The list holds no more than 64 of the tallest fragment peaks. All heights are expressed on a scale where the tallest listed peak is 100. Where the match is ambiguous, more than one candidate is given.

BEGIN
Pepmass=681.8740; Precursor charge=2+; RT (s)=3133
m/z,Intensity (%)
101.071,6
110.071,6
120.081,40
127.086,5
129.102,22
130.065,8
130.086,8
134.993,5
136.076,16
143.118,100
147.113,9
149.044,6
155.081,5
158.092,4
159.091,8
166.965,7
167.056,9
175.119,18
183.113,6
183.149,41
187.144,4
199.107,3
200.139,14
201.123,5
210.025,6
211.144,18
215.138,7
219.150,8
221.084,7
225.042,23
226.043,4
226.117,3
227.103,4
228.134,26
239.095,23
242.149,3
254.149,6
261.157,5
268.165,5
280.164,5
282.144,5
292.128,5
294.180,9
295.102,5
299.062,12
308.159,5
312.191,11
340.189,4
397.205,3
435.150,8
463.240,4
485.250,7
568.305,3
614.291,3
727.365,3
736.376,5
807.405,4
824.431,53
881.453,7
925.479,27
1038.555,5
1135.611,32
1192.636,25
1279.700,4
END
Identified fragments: y1 = 175.119; y3 = 485.250; y4 = 614.291; y5 = 727.365; y6 = 824.431; y7 = 925.479; y7^2 = 463.240; y8 = 1038.555; y9 = 1135.611; y9^2 = 568.305; y10 = 1192.636; b2 = 228.134; y1-NH3 = 158.092; y6-NH3 = 807.405; a1 = 143.118; a2 = 200.139; GP-CO internal = 127.086; GP internal = 155.081; PI-CO internal = 183.149; IT-CO internal = 187.144; TP internal = 199.107; PI internal = 211.144; IT internal = 215.138; GPI internal = 268.165; PIT-H2O internal = 294.180; PIT internal = 312.191; PLE internal = 340.189; F immonium = 120.081; Y immonium = 136.076
Peptide call: (cam)-IGPITPLEFYR (80%)
Precursor neutral mass: 1361.733 Da

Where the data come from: Digestion: trypsin. Instrument for these spectra: Q Exactive HF-X.